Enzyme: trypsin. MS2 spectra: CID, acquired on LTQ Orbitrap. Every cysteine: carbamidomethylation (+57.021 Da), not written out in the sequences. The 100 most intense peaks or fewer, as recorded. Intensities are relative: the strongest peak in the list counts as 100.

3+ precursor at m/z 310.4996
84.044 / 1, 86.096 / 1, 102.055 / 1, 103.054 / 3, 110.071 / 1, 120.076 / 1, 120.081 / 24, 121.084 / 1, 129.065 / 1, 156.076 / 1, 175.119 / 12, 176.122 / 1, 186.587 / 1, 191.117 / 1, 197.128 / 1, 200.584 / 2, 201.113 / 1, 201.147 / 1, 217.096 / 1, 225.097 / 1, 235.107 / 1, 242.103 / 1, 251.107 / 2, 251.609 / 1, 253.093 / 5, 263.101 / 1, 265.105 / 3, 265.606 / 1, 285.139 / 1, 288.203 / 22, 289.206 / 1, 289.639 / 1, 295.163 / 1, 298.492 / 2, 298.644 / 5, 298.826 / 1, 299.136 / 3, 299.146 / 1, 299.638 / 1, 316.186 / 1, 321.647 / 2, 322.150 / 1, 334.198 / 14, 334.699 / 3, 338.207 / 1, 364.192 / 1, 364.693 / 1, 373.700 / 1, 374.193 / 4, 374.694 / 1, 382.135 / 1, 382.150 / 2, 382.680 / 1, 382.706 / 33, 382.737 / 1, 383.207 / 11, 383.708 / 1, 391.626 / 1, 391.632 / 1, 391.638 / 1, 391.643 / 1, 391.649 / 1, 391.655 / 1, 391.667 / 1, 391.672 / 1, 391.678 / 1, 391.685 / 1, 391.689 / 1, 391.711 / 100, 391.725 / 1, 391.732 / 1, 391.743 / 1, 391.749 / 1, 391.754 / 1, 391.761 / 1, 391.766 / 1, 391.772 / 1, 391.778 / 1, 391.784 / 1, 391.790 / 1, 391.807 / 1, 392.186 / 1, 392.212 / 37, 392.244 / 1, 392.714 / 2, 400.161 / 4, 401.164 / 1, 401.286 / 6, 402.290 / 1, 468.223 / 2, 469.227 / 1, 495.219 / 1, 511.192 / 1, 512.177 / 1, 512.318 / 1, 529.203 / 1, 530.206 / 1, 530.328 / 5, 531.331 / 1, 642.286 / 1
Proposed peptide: FDHLEIR 80%
Observed mass: 928.477 Da
Annotated peaks: y1 +R (175.119), y2 +I (288.203), y4 +LE (530.328), y5++ +H (334.198), y6++ +D (391.711), b2 +FD (263.101), b3 +H (400.161), b3++ (200.584), b5 +LE (642.286), b5++ (321.647), y4-H2O (512.318), y6-H2O++ (382.706), b3-H2O (382.150), a2 (235.107), internal DH-CO (225.097), internal DH (253.093), internal DHLE (495.219), immonium E-H2O (84.044), immonium L/I (86.096), immonium E (102.055), immonium H (110.071), immonium F (120.081), immonium F iso1 (121.084), y1 iso1 (176.122), y2 iso1 (289.206), b5++ iso1 (322.150), y5++ iso1 (334.699), y6-H2O++ iso1 (383.207), y6-H2O++ iso2 (383.708), b3 iso1 (401.164), y4 iso1 (531.331)